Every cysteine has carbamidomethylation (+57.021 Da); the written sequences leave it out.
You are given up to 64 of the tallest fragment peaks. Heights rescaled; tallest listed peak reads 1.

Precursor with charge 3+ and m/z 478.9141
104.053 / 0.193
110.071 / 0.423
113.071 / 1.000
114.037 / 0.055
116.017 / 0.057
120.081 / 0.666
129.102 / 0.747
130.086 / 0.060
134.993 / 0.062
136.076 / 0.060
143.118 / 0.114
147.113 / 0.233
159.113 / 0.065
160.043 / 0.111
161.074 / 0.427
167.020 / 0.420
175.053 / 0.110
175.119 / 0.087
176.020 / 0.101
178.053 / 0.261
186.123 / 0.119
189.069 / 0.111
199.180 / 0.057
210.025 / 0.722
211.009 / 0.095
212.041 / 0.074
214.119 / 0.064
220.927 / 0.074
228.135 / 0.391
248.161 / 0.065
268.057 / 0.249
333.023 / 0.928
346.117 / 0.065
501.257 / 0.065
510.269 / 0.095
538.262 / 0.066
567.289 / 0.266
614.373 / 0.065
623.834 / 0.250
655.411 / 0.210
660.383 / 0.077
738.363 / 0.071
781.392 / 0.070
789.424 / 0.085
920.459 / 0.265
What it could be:
1. GMLNVMEHFKTK, probability 99%
Modifications: none
Elemental formula: C63H103N17O17S2
Mass error: +3.2 ppm
Intensity explained: 40%
Interpreted peaks:
104.053 / 0.193 immonium M
110.071 / 0.423 immonium H
113.071 / 1.000 unknown
114.037 / 0.055 unknown
116.017 / 0.057 unknown
120.081 / 0.666 immonium F
129.102 / 0.747 y1-H2O+
130.086 / 0.060 y1-NH3+
134.993 / 0.062 unknown
136.076 / 0.060 unknown
143.118 / 0.114 unknown
147.113 / 0.233 y1+
159.113 / 0.065 unknown
160.043 / 0.111 unknown
161.074 / 0.427 a2+
167.020 / 0.420 unknown
175.053 / 0.110 unknown
175.119 / 0.087 unknown
176.020 / 0.101 unknown
178.053 / 0.261 unknown
186.123 / 0.119 unknown
189.069 / 0.111 b2+
199.180 / 0.057 unknown
210.025 / 0.722 unknown
211.009 / 0.095 unknown
212.041 / 0.074 unknown
214.119 / 0.064 unknown
220.927 / 0.074 unknown
228.135 / 0.391 unknown
248.161 / 0.065 y2+
268.057 / 0.249 unknown
333.023 / 0.928 unknown
346.117 / 0.065 unknown
501.257 / 0.065 unknown
510.269 / 0.095 y8++
538.262 / 0.066 unknown
567.289 / 0.266 y9++
614.373 / 0.065 unknown
623.834 / 0.250 y10++
655.411 / 0.210 unknown
660.383 / 0.077 y5+
738.363 / 0.071 unknown
781.392 / 0.070 unknown
789.424 / 0.085 y6+
920.459 / 0.265 y7+

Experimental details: Source species: Arabidopsis thaliana. Sample conditions: strain: Col-0; material: flower buds. Digest: trypsin. The experiment used Q Exactive as its mass spectrometer.